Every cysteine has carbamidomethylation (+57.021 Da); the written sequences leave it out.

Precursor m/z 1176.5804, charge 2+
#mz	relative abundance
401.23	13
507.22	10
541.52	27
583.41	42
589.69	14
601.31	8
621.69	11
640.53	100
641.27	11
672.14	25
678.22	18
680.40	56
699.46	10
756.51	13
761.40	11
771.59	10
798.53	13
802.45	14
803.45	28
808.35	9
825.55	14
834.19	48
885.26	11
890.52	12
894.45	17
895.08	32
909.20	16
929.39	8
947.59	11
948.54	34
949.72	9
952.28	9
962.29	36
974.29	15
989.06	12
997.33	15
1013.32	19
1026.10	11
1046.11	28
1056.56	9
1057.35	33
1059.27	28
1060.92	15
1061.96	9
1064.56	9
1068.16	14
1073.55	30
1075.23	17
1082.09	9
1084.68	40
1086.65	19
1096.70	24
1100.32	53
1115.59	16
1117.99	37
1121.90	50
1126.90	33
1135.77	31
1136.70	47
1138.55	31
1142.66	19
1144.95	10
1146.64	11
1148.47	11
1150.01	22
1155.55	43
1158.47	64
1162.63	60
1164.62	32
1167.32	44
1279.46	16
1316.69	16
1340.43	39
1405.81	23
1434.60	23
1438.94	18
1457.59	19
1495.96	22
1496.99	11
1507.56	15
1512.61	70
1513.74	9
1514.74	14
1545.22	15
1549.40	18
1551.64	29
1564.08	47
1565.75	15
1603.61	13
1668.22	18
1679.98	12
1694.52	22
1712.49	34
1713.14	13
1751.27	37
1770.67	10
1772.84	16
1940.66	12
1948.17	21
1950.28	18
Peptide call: VAQLLDEAGDYDDGSYGPVLVR
Confidence: almost certain, 99%
Alternative assignments: n/a
Modifications: none; Theoretical neutral mass: 2351.1281 Da; Bonds covered: 8 of 21; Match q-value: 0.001; Protein match: Peroxidase (M408DRAFT_328086, A0A0C3BGB0); Residues: 121-142; Protein's organism: Serendipita vermifera; Order not shown by the fragments: A2-L4, L5-A8, G9-D10, Y11-D13, Y16-G17, P18-R22
Fragment assignments:
583.41	y5
803.45	y7
890.52	y8
947.59	y9
1340.43	y12
1512.61	y14
1940.66	y18
1126.90	y21++
1549.40	b15
929.39	y9-H2O
1565.75	y15-H2O
507.22	b5-H2O
640.53	y6 or b6
1712.49	y16 or b16
1167.32	precursor-H2O++
1513.74	y14 13C

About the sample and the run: Organism: Serendipita vermifera MAFF 305830. Sample details: method: 2D LC-MS/MS, LTQ Orbitrap. Proteolytic enzyme: trypsin. Low-resolution MS/MS; allow 0.5 m/z on fragment masses.